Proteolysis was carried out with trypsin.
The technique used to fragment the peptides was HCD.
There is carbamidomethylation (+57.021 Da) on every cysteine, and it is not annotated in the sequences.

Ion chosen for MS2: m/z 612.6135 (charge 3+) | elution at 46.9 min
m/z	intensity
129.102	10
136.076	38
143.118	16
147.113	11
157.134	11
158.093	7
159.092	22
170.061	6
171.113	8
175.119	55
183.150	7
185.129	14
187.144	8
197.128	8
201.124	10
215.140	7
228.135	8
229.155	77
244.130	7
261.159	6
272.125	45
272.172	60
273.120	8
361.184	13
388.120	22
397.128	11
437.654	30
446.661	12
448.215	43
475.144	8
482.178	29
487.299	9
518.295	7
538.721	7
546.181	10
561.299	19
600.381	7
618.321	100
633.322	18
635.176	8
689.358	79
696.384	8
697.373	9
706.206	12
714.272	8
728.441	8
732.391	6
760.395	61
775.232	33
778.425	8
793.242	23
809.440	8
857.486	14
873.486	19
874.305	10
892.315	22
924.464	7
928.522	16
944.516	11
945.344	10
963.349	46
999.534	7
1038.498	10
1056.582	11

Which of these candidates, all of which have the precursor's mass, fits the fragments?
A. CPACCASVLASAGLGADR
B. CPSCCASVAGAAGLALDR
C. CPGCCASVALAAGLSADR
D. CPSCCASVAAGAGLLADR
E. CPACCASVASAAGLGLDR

CPGCCASVALAAGLSADR (C). Matched b and y ions by option: 2 for A, 1 for B, 15 for C, 2 for D and 1 for E.

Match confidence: confident
Explained peaks:
y(6)+: 618.321
y(7)+: 689.358
y(8)+: 760.395
y(1)+: 175.119
b(9)+: 963.349
y(4)+: 448.215
b(7)-H2O+: 775.232
b(7)+: 793.242
b(8)+: 892.315
y(5)+: 561.299
y(9)+: 873.486
internal VA-CO: 143.118
internal AL: 185.129
y(3)+: 361.184
b(6)+: 706.206
y(10)+: 944.516
internal AL-CO: 157.134
internal LS: 201.124
internal PGCCA: 546.181
b(8)-H2O+: 874.305
b(9)-H2O+: 945.344
b(5)+: 635.176
y(2)-NH3+: 273.120
b(4)+: 475.144
internal VA: 171.113
y(1)-NH3+: 158.093